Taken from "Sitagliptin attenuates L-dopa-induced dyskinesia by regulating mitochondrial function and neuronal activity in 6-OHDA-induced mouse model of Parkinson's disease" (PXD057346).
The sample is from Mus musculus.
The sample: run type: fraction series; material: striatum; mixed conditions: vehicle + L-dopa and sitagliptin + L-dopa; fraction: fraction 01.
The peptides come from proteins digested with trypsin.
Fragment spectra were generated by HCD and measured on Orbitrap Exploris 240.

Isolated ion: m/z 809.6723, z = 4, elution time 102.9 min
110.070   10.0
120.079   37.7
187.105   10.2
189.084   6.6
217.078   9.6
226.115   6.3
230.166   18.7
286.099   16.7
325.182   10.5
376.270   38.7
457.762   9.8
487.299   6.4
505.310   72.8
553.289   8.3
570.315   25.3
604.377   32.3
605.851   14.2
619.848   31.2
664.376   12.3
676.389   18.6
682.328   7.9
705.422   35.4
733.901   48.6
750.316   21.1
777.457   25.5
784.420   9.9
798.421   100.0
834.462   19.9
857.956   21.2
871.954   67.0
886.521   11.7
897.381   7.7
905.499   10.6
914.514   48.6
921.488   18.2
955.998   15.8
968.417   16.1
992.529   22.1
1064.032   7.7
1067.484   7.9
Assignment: [TMT6plex]-AYLSLHPQVLDEFVSESVSAETVEK[TMT6plex]
Conf.: 99%
Other contenders: -
Modifications: a TMT 6/10/11-plex tag on the N-terminus and a TMT 6/10/11-plex tag on K25
Molecular formula: C140[13C]8H233N31[15N]2O47
Precursor error: -14.4 ppm
Explained intensity: 88%
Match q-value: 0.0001
Assignments:
110.070   10.0 H immonium
120.079   37.7 F immonium
187.105   10.2 VS internal
189.084   6.6 SE-CO internal
217.078   9.6 SE internal
226.115   6.3 PQ internal
230.166   18.7 cleaved tag
286.099   16.7 n/a
325.182   10.5 PQV internal
376.270   38.7 y1
457.762   9.8 b6++
487.299   6.4 y2-H2O
505.310   72.8 y2
553.289   8.3 PQVLD internal
570.315   25.3 b8++
604.377   32.3 y3
605.851   14.2 n/a
619.848   31.2 b9++
664.376   12.3 b4
676.389   18.6 b10++
682.328   7.9 PQVLDE internal
705.422   35.4 y4
733.901   48.6 b11++
750.316   21.1 n/a
777.457   25.5 b5
784.420   9.9 n/a
798.421   100.0 b12++
834.462   19.9 y5
857.956   21.2 n/a
871.954   67.0 b13++
886.521   11.7 a6
897.381   7.7 n/a
905.499   10.6 y6
914.514   48.6 b6
921.488   18.2 b14++
955.998   15.8 b15-H2O++
968.417   16.1 n/a
992.529   22.1 y7
1064.032   7.7 b17-H2O++
1067.484   7.9 n/a
Another precursor seems to contribute: [TMT6plex]-STGC[Carbamidomethyl]DFAVSPNLM[Oxidation]PMQQIST (3+, m/z 810.37): b5 750.316, b6 897.381, b7 968.417, b8 1067.484